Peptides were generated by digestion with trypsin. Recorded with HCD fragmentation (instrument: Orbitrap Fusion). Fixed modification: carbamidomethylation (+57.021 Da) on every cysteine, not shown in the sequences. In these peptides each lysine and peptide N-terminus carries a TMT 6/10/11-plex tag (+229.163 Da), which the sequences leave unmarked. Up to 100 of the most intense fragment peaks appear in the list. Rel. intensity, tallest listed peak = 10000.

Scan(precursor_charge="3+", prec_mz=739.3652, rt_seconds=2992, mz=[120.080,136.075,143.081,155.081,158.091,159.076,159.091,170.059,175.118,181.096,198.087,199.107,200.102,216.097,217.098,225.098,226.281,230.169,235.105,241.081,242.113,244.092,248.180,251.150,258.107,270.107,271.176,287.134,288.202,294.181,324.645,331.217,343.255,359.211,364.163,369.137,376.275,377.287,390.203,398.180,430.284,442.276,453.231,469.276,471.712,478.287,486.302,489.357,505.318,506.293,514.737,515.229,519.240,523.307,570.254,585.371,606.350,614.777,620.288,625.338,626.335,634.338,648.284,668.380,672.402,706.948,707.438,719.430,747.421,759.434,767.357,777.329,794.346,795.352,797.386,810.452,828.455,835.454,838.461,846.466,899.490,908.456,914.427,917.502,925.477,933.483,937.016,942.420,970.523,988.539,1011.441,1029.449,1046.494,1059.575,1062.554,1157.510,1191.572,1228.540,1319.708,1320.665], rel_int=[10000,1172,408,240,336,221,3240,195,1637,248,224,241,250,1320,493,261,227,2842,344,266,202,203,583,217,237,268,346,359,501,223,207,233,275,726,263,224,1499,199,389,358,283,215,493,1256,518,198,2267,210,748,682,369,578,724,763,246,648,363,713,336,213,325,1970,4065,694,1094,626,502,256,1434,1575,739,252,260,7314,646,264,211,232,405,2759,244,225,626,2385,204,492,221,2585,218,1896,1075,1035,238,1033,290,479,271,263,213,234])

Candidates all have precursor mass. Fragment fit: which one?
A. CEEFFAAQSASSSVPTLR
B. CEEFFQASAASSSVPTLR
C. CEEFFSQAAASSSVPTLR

Chosen: C (CEEFFSQAAASSSVPTLR). Per candidate, the matched b and y ions number 13 for A, 15 for B and 18 for C.

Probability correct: 99%
Fragment matches: imm(F) at 120.080, internal-AA at 143.081, y1-NH3 at 158.091, internal-AS at 159.076, y1 at 175.118, internal-PT-H2O at 181.096, internal-SQ-H2O at 198.087, internal-PT at 199.107, internal-QA at 200.102, internal-SQ at 216.097, internal-FS-H2O at 217.098, intact tag at 230.169, internal-FS at 235.105, y2-NH3 at 271.176, internal-SQA at 287.134, y2 at 288.202, b1 at 390.203, y4-NH3 at 469.276, y4 at 486.302, b2 at 519.240, y5 at 585.371, a3 at 620.288, b3 at 648.284, y6 at 672.402, y7 at 759.434, a4 at 767.357, b4 at 795.352, y8-H2O at 828.455, y8 at 846.466, y9-H2O at 899.490, a5 at 914.427, y9 at 917.502, b5 at 942.420, y10-H2O at 970.523, y10 at 988.539, b6-H2O at 1011.441, b6 at 1029.449, y11 at 1059.575, b7 at 1157.510, b8 at 1228.540